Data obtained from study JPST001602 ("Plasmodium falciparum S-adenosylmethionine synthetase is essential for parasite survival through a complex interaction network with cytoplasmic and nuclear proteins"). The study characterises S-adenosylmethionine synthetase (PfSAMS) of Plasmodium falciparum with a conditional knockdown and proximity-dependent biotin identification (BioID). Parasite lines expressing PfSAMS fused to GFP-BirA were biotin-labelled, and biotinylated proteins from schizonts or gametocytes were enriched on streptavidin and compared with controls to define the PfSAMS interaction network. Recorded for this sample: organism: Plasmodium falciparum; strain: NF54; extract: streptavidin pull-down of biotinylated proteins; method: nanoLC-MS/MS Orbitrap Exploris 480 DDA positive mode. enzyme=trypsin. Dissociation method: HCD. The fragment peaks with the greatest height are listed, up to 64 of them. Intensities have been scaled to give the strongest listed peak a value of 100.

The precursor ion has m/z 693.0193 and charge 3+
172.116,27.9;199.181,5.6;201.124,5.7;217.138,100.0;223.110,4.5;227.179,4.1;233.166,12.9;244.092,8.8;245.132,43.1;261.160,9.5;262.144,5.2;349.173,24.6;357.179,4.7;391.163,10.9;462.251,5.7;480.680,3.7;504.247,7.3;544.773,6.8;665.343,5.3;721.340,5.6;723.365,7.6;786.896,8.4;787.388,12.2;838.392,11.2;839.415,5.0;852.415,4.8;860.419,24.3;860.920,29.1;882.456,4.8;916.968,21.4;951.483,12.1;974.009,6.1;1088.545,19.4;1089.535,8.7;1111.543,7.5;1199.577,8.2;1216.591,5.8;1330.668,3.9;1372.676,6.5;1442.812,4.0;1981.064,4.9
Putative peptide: MLIFNELQHLDNFISDK
How sure: 99%
Mods: none
Precursor mass error: +0.5 ppm
Backbone bonds with an ion: 12 of 16
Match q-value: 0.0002
Peptide ends: one end was not made by the enzyme
Residues whose order the peaks leave open: M1-L2, N5-E6, N12-F13, D16-K17
Explained peaks: 201.124 internal-IS; 217.138 a2; 233.166 internal-IF-CO; 244.092 internal-NE; 245.132 b2; 261.160 internal-IF; 262.144 y2; 349.173 y3; 357.179 internal-NEL; 391.163 internal-FNE; 462.251 y4; 504.247 internal-IFNE; 544.773 y9(2+); 665.343 y11(2+); 721.340 y12-NH3(2+); 723.365 y6; 786.896 y13(2+); 838.392 y7; 860.419 y14(2+); 860.920 y14(2+) isotope; 916.968 y15(2+); 951.483 y8; 1088.545 y9; 1199.577 y10-NH3; 1216.591 y10